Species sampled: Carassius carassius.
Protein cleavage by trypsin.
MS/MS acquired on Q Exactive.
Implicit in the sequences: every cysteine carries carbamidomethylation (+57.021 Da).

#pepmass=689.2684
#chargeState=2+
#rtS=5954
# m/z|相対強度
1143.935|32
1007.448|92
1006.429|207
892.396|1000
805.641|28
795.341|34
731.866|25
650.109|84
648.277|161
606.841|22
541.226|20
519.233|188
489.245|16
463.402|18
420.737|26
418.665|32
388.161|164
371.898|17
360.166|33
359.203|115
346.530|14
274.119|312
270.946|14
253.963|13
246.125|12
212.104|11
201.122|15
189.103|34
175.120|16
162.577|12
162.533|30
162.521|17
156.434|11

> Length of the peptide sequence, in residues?
The peptide has 11 residues.

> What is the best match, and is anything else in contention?
S[+79.9663]FGNPFECPSR
Certainty: firm

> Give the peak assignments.
y1 = 175.120, internal NP = 212.104, b3-H3PO4 = 274.119, y3 = 359.203, b4-H3PO4 = 388.161, y4 = 519.233, y5 = 648.277, y6 = 795.341, y7 = 892.396, y8 = 1006.429